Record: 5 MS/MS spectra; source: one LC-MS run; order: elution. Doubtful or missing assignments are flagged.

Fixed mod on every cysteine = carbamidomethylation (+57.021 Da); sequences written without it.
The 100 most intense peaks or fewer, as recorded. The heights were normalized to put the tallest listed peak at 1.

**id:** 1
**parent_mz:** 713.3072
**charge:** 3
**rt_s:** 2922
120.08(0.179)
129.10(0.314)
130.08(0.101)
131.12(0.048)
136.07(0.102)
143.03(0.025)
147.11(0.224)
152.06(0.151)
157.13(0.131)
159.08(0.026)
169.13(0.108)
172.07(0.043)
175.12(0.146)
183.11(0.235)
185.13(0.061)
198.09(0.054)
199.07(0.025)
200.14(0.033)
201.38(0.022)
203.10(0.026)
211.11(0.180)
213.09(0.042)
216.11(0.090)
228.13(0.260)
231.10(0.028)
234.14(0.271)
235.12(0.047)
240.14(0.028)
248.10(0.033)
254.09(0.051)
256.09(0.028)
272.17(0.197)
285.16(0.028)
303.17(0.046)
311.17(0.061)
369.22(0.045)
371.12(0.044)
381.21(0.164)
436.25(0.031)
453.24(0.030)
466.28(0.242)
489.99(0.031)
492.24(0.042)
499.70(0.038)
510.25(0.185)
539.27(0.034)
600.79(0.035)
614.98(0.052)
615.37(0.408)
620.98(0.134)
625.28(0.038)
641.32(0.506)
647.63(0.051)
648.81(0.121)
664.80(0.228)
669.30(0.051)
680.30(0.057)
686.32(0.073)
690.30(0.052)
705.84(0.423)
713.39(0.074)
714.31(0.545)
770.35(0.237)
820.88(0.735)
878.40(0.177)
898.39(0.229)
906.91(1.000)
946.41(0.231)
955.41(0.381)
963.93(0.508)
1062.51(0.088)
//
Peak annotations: 147.11 y_1, 234.14 y_2, 381.21 y_3, 510.25 y_4, 625.28 y_5, 690.30 y_11²⁺, 228.13 b_2, 285.16 b_3, 129.10 y_1-H2O, 130.08 y_1-NH3, 492.24 y_4-H2O, 539.27 y_9-H3PO4²⁺, 641.32 y_11-H3PO4²⁺, 705.84 y_12-H3PO4²⁺, 770.35 y_13-H3PO4²⁺, 820.88 y_14-H3PO4²⁺, 878.40 y_15-H3PO4²⁺, 906.91 y_16-H3PO4²⁺, 963.93 y_17-H3PO4²⁺, 211.11 b_2-NH3, 664.80 b_12-H2O²⁺, 200.14 a_2, 172.07 int(NG), 203.10 int(TE-CO), 213.09 int(TE-H2O), 231.10 int(TE), 120.08 imm(F)
Possible identities: {"LNGDTEEGFNRLS[+79.9663]DEFSK": 0.99}
Mods: phosphorylation on S13 | Mass error: -0.2 ppm | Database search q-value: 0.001 | From protein: ATP-dependent RNA helicase DDX50 (DDX50, Q9BQ39) | Residues: 70-87 | Protein's organism: Homo sapiens | Order not shown by the fragments: L1-N2, D4-E7, G8-S13

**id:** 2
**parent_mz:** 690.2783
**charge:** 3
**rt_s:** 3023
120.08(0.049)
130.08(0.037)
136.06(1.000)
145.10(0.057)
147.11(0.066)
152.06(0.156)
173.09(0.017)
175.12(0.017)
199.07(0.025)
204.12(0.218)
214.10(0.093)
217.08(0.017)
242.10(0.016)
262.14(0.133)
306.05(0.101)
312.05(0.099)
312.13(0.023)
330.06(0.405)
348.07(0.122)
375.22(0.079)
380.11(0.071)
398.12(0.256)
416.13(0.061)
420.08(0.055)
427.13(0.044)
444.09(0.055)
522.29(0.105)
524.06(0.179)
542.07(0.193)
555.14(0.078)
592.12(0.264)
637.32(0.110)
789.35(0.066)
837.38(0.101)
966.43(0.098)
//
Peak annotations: 147.11 y_1, 262.14 y_2, 375.22 y_3, 522.29 y_4, 637.32 y_5, 173.09 b_2, 789.35 b_8, 130.08 y_1-NH3, 837.38 y_7-H3PO4, 966.43 y_8-H3PO4, 145.10 a_2, 312.13 int(SSH), 120.08 imm(F)
Possible identities: {"ATSSHFSASEES[+79.9663]MDFLDK": 0.90, "ATSSHFSAS[+79.9663]EESMDFLDK": 0.10}
Same sequence; the site is what is uncertain.
Mods: phosphorylation on S12 | Mass error: -0.1 ppm | From protein: MYND-type zinc finger-containing chromatin reader ZMYND8 (ZMYND8, Q9ULU4) | Residues: 454-471 | Protein's organism: Homo sapiens | Order not shown by the fragments: A1-T2, S3-A8, S9-M13

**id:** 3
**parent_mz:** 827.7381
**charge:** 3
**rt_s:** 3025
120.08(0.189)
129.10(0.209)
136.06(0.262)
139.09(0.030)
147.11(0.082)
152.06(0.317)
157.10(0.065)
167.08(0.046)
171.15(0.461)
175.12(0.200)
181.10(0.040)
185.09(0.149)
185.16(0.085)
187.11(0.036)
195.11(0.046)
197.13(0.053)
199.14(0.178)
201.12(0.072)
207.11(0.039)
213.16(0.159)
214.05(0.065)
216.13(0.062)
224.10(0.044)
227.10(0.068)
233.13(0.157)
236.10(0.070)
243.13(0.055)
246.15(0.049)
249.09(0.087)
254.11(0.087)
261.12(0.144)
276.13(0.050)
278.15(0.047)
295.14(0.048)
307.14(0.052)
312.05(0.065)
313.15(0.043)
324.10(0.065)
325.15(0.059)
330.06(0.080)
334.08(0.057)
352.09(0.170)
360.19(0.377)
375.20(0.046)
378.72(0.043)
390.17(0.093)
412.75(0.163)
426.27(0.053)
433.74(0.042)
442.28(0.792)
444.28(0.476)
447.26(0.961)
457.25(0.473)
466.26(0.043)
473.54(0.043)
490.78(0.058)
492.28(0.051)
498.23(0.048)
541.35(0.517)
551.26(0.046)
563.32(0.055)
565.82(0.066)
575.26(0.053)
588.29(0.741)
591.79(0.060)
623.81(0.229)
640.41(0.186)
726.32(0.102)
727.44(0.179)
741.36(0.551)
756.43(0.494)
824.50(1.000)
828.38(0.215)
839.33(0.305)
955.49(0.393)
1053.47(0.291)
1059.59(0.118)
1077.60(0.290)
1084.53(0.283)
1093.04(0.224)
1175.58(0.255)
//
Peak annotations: 175.12 y_1, 246.15 y_2, 442.28 y_4, 541.35 y_5, 640.41 y_6, 727.44 y_7, 824.50 y_8, 412.75 y_8²⁺, 1175.58 y_11, 588.29 y_11²⁺, 623.81 y_12²⁺, 201.12 b_2, 447.26 y_9-H3PO4²⁺, 490.78 y_10-H3PO4²⁺, 1077.60 y_11-H3PO4, 157.10 int(PS-CO), 167.08 int(PS-H2O), 171.15 int(VV-CO), 185.09 int(PS), 187.11 int(SV), 195.11 int(PP), 197.13 int(VP), 199.14 int(VV), 334.08 int(PSS[+79.9663]-H2O), 352.09 int(PSS[+79.9663]), 466.26 int(PPTVA), 563.32 int(PPPTVA)
Possible identities: {"LSEGEGNGPPPTVAPSS[+79.9663]PSVVPVAR": 0.90, "LSEGEGNGPPPTVAPS[+79.9663]SPSVVPVAR": 0.10}
Same sequence; the site is what is uncertain.
Mods: phosphorylation on S17 | Mass error: -1.0 ppm | From protein: TBC1 domain family member 2B (TBC1D2B, Q9UPU7) | Residues: 457-481 | Protein's organism: Homo sapiens | Order not shown by the fragments: L1-S2, E3-V13, P15-S17, P22-V23

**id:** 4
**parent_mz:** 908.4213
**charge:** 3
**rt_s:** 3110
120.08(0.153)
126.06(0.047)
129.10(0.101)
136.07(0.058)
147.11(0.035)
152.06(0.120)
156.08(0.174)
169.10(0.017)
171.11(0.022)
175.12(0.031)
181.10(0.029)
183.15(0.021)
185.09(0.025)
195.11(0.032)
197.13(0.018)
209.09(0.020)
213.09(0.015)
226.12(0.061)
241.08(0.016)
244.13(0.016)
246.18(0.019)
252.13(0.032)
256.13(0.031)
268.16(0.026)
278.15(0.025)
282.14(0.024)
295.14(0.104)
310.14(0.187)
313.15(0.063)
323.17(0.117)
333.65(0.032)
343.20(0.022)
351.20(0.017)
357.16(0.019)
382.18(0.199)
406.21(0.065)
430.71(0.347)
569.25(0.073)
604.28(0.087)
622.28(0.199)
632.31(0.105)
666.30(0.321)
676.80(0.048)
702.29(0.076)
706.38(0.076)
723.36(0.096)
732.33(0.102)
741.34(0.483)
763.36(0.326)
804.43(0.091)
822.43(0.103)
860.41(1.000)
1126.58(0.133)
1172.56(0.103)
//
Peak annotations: 156.08 y_1, 569.25 y_5, 666.30 y_6, 333.65 y_6²⁺, 763.36 y_7, 382.18 y_7²⁺, 860.41 y_8, 430.71 y_8²⁺, 1172.56 y_11, 741.34 y_14²⁺, 343.20 b_4, 732.33 y_14-H2O²⁺, 268.16 b_3-H2O, 171.11 int(LG), 185.09 int(PS), 195.11 int(PP), 213.09 int(PD), 226.12 int(PQ), 252.13 int(PPG), 256.13 int(GPT), 310.14 int(PPD), 313.15 int(PSQ), 323.17 int(PPQ), 357.16 int(PMQ), 622.28 int(PPDPSQ), 632.31 int(PPQPPD)
Possible identities: {"ATLGPTPTT[+79.9663]PPQPPDPSQPPPGPMQH": 0.45, "ATLGPT[+79.9663]PTTPPQPPDPSQPPPGPMQH": 0.30, "ATLGPTPT[+79.9663]TPPQPPDPSQPPPGPMQH": 0.10}
Same sequence; the site is what is uncertain.
From protein: E3 ubiquitin-protein ligase PPP1R11 (PPP1R11, O60927) | Residues: 101-126 | Protein's organism: Homo sapiens

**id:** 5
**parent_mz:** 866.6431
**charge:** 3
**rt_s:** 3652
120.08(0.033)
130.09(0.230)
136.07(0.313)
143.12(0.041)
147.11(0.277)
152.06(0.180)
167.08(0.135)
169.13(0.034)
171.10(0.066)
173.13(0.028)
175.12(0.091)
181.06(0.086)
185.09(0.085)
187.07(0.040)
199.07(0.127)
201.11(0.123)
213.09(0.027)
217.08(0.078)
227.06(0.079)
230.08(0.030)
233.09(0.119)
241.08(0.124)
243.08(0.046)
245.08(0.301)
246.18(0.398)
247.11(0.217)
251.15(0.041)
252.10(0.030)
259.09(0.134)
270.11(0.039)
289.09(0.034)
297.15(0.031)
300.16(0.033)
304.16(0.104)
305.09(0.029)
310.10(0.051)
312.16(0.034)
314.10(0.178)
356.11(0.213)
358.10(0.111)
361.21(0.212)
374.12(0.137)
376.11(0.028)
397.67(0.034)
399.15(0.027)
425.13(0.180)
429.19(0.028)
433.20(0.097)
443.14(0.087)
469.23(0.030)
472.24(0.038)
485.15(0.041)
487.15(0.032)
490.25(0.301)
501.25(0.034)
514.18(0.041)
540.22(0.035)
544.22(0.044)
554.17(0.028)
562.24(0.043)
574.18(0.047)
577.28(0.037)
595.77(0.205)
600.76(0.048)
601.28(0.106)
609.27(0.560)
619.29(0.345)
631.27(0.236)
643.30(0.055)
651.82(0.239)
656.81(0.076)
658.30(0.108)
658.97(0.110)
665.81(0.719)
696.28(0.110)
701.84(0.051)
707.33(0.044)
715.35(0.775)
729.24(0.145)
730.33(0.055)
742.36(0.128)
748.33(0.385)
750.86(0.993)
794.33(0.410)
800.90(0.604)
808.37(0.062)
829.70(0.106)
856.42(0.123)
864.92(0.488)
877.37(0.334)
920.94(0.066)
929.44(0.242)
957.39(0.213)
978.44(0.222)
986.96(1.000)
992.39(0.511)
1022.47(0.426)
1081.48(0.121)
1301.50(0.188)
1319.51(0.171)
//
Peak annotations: 175.12 y_1, 304.16 y_2, 433.20 y_3, 562.24 y_4, 729.24 y_5, 376.11 b_3, 631.27 y_5-H3PO4, 794.33 y_6-H3PO4, 397.67 y_6-H3PO4²⁺, 957.39 y_7-H3PO4, 243.08 b_2-H2O, 358.10 b_3-H2O, 487.15 b_4-H2O, 574.18 b_5-H2O, 233.09 a_2, 136.07 imm(Y)
Possible identities: {"EMDESLANLS[+79.9663]EDEYYS[+79.9663]EEER": 0.75, "EMDES[+79.9663]LANLSEDEYYS[+79.9663]EEER": 0.15}
Same sequence; the site is what is uncertain.
From protein: Lysine-specific histone demethylase 1A (KDM1A, O60341) | Residues: 122-141 | Protein's organism: Homo sapiens

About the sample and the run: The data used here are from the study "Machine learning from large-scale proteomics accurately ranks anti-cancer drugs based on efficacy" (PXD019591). organism=Homo sapiens. Conditions of this sample: material: cancer cell line. The enzyme used for digestion was trypsin. Instrument | Q Exactive Plus.